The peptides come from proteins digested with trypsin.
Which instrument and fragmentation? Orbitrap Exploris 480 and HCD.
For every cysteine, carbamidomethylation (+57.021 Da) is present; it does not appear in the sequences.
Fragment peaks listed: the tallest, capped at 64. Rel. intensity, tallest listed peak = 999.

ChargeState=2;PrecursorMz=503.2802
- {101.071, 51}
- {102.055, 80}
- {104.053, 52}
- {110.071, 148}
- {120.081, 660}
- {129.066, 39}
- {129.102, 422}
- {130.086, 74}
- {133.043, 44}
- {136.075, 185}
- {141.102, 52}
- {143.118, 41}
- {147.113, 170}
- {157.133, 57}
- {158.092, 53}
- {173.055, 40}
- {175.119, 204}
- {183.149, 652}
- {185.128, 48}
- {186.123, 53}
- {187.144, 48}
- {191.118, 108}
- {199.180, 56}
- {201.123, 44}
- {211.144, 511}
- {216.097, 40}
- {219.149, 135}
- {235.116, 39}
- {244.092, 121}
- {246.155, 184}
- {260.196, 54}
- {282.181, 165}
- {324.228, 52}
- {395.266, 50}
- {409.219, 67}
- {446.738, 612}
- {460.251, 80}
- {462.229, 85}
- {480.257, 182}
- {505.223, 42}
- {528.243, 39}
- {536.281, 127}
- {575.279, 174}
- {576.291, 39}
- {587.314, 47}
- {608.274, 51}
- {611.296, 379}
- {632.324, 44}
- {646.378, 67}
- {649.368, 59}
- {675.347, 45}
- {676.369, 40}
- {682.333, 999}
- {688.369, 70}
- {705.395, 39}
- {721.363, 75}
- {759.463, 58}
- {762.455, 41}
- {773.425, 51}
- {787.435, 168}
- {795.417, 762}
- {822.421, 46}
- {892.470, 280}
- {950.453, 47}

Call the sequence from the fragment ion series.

Taking the precursor at m/z 503.2802 with its charge of 2+, we get a neutral mass of 1004.546 Da.

y series, C-terminal end first, starting from the mass of water plus a proton (19.018):
y1 175.119: +156.101 = R
y2 246.155: +71.036 = A
y3 409.219: +163.064 = Y
y4 480.257: +71.038 = A
y5 611.296: +131.039 = M
y6 682.333: +71.037 = A
y7 795.417: +113.084 = L/I
y8 892.470: +97.053 = P
Subtract the last y ion from the whole peptide (MH+): 113.08 = L/I

Reading from the N-terminal end, the b series starts at a proton (1.007):
b2 211.144: +210.137 = perhaps L/I + P (order unknown)
b3 324.228: +113.084 = L/I
b4 395.266: +71.038 = A

The matched peptide reads LPLAMAYAR and has a calculated mass of 1004.548 Da. Note that the steps do not separate L from I.

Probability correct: 99%
Fragment ions:
175.12 y1
246.16 y2
409.22 y3
480.26 y4
611.30 y5
682.33 y6
795.42 y7
892.47 y8
446.74 y8(2+)
211.14 b2
324.23 b3
395.27 b4
158.09 y1-17
183.15 a2
157.13 internal LA-28
185.13 internal LA
282.18 internal PLA
104.05 imm M
136.08 imm Y
Probably co-isolated: FVGKQDFLDAVDR (3+), giving y4 460.25, y5 575.28, b6 675.35, y8 950.45